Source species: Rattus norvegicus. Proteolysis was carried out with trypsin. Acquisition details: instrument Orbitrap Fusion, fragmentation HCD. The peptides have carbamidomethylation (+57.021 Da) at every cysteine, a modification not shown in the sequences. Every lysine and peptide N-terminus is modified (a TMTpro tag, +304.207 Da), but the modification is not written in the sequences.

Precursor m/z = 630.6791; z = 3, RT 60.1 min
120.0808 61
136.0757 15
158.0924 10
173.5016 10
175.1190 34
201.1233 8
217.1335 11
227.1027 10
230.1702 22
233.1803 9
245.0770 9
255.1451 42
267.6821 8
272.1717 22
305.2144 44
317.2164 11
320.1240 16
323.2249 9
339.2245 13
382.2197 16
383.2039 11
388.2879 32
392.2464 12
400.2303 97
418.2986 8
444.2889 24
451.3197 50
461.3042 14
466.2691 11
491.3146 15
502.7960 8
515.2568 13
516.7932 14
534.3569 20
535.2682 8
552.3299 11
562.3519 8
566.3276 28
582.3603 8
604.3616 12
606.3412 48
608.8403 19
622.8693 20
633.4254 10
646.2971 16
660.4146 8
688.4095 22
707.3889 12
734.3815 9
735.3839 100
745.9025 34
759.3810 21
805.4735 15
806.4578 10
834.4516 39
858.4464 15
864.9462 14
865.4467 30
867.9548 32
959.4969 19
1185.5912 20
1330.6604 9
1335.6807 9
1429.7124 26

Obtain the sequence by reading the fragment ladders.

With m/z 630.6791 and charge 3+, the precursor has a neutral mass of 1889.015 Da.

Starting from water plus a proton (19.018), the y series reads from the C-terminus:
y1 175.1190: +156.1012 = R
y2 272.1717: +97.0527 = P
y3 400.2303: +128.0586 = Q
y4 515.2568: +115.0265 = D
y5 646.2971: +131.0403 = M
y6 759.3810: +113.0839 = L/I
y7 858.4464: +99.0654 = V
y8 959.4969: +101.0505 = T
y10 1185.5912: +226.0943 = a gap that fits E + P (order open)
y12 1429.7124: +244.1212 = a gap that fits F + P, or L/I + M (order open)
Last y -> MH+ (whole peptide): 460.31 = R with the terminal +304.21

Together the steps give R[244.1212 Da][226.0943 Da]TVLMDQPR, with each open stretch written as its mass. I and L are not distinguished.

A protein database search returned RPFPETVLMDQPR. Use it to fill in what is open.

Gap 244.1212 -> PF (244.121)
Gap 226.0943 -> PE (226.095)
The whole peptide comes to 1889.015 Da, against 1889.015 measured.

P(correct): 0.99
What each peak is:
120.0808: F immonium
158.0924: y1-NH3
175.1190: y1
255.1451: y2-NH3
272.1717: y2
305.2144: whole tag
382.2197: y3-H2O
383.2039: y3-NH3
400.2303: y3
466.2691: b5^2
515.2568: y4
516.7932: b6^2
566.3276: b7^2
622.8693: b8^2
646.2971: y5
688.4095: b3-NH3
745.9025: b10^2
759.3810: y6
858.4464: y7
959.4969: y8
1185.5912: y10
1429.7124: y12